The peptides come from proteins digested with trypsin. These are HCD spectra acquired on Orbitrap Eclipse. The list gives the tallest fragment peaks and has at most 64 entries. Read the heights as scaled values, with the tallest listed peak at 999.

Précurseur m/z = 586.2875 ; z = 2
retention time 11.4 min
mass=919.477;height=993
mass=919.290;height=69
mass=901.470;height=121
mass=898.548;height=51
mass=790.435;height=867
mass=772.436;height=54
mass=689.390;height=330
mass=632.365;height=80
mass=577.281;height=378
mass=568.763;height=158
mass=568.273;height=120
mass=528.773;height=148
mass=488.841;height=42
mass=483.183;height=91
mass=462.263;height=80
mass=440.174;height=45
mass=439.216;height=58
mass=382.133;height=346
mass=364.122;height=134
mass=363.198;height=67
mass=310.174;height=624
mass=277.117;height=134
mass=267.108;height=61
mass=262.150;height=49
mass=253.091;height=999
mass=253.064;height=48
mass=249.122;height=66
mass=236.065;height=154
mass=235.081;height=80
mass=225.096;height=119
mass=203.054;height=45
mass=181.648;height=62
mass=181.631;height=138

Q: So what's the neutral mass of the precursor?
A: 1170.560 Da, which is the difference m/z − 1.00728 multiplied by 2.

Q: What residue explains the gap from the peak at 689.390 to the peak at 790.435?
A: Subtraction gives 101.045, which matches the residue mass of threonine (T) (101.048).

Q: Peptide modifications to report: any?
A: No, nothing to report.

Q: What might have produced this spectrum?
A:
- DHETGGLVTSR, 99%

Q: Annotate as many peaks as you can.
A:
| m/z | ion |
|---|---|
| 225.096 | a2 |
| 235.081 | b2-H2O |
| 253.091 | b2 |
| 262.150 | y2 |
| 267.108 | internal-HE |
| 363.198 | y3 |
| 364.122 | b3-H2O |
| 382.133 | b3 |
| 462.263 | y4 |
| 483.183 | b4 |
| 528.773 | y10++ |
| 577.281 | p-H2O++ |
| 632.365 | y6 |
| 689.390 | y7 |
| 772.436 | y8-H2O |
| 790.435 | y8 |
| 901.470 | y9-H2O |
| 919.477 | y9 |

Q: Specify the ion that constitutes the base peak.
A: Ion: b2. m/z: 253.091. Corresponds to the first 2 residues (DH), charge 1+.

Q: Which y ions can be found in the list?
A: y2, y3, y4, y6, y7, y8, y9 and y10.

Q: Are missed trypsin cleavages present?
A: None present.